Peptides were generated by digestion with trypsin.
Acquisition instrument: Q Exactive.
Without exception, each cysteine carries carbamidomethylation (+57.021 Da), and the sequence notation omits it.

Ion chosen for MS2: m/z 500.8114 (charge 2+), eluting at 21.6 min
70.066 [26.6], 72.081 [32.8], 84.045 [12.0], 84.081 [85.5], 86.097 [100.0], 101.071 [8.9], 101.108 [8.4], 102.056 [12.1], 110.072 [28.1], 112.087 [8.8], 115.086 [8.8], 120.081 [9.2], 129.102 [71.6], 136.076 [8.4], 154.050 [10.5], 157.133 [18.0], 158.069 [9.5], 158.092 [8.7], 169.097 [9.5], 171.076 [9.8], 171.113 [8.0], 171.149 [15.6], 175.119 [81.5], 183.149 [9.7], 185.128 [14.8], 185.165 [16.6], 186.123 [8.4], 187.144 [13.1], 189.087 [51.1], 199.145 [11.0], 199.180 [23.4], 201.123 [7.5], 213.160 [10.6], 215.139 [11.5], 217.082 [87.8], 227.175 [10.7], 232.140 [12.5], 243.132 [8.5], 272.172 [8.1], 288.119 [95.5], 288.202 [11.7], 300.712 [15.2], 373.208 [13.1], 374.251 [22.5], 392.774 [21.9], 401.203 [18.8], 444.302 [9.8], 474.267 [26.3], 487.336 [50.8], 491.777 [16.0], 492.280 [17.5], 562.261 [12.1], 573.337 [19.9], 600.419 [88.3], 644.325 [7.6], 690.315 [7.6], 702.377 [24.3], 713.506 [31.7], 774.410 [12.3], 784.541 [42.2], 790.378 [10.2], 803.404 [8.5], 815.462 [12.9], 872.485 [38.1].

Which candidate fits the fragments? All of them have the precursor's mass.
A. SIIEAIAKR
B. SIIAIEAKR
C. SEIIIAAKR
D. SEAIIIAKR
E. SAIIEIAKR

D, SEAIIIAKR. The b and y ion matches total 4 for A, 3 for B, 5 for C, 11 for D and 3 for E.

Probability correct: 0.99
What each peak is: imm(L/I) (86.10) | b3+ (288.12) | y5+ (600.42) | b2+ (217.08) | imm(K-NH3) (84.08) | y1+ (175.12) | a2+ (189.09) | y4+ (487.34) | y7+ (784.54) | y6+ (713.51) | internal II-CO (199.18) | y3+ (374.25) | y7++ (392.77) | b4+ (401.20) | internal AI-CO (157.13) | y5++ (300.71) | internal AI (185.13) | a4+ (373.21) | imm(E) (102.06) | imm(E-H2O) (84.05) | internal II (227.18) | imm(R-NH3) (112.09) | y1-NH3+ (158.09) | imm(K) (101.11)
Looks chimeric with: KGIEVAVER (2+), giving b2+ (186.12) | y4+ (474.27) | y5+ (573.34) | y6+ (702.38) | y7+ (815.46) | y8+ (872.49)